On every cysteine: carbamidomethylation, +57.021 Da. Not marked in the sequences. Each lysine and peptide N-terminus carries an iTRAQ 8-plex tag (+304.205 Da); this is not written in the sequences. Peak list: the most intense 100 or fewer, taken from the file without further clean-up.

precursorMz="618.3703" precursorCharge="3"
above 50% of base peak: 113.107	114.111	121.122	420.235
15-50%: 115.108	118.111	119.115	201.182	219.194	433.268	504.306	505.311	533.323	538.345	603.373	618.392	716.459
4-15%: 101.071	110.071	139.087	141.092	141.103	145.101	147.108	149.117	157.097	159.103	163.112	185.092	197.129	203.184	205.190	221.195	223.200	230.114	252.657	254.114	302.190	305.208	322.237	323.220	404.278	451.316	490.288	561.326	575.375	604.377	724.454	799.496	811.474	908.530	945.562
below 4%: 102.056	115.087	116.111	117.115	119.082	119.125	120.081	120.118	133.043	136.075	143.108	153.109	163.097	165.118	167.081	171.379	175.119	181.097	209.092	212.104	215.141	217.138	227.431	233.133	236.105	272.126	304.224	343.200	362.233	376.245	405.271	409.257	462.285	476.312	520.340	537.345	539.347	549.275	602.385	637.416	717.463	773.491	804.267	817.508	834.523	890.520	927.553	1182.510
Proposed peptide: QAVLTQPSSVSK
Match confidence: near certain, 99%
Mods: only the fixed ones; Chemical formula: C67[13C]14H141N21[15N]2O25; Matched intensity: 55%; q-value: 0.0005; Specificity: one end was not made by the enzyme; Residues the ladder does not order: none
Fragment annotation:
- y1, 451.316
- y2, 538.345
- y3, 637.416
- y4, 724.454
- y5, 811.474
- y6, 908.530
- b1, 433.268
- b2, 504.306
- b3, 603.373
- b4, 716.459
- b5, 817.508
- b6, 945.562
- y2-H2O, 520.340
- y6-H2O, 890.520
- b5-H2O, 799.496
- b6-H2O, 927.553
- a1, 405.271
- a2, 476.312
- a3, 575.375
- imm. Q, 101.071
- reporter, 113.107
- reporter, 114.111
- reporter, 115.108
- reporter, 116.111
- reporter, 117.115
- reporter, 118.111
- reporter, 119.115
- reporter, 120.118
- reporter, 121.122
- b2 M+1, 505.311
- y2 M+1, 539.347
- b3 M+1, 604.377
- b4 M+1, 717.463

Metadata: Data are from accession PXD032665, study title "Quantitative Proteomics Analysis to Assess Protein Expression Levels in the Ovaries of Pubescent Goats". The sample was sourced from Capra hircus. The sample: strain: Anhui white goat; material: ovary; itraq mix: prepubertal and pubertal ovaries. Cleavage enzyme: trypsin. Acquired on Q Exactive HF.